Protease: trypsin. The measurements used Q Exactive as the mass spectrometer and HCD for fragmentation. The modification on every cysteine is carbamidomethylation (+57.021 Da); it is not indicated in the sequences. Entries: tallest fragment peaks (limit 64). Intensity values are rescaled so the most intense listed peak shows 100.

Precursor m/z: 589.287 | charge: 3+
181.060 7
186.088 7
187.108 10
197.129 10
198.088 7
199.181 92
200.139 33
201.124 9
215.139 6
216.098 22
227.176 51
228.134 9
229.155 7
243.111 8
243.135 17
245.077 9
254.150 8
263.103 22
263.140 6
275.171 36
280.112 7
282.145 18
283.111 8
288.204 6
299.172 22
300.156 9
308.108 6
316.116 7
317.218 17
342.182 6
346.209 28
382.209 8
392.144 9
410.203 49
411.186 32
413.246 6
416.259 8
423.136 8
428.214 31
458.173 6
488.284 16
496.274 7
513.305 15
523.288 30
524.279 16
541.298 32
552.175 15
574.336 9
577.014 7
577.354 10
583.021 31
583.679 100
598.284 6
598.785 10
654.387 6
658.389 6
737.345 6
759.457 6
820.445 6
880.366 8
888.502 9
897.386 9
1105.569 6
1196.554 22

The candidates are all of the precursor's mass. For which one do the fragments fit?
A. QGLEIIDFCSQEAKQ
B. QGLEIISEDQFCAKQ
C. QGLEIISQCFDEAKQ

QGLEIISQCFDEAKQ, candidate C. Matching b and y ions: 7 for A, 7 for B and 9 for C.

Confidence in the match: secure
Fragment annotation:
186.09	b2+
275.17	y2+
282.15	b3-NH3+
299.17	b3+
300.16	internal GLE
316.12	internal DEA
346.21	y3+
392.14	internal FDE
410.20	b4-H2O+
411.19	b4-NH3+
423.14	internal CFD
428.21	b4+
513.31	a5+
523.29	b5-H2O+
541.30	b5+
552.18	internal CFDE
654.39	b6+
737.35	y6+
897.39	y7+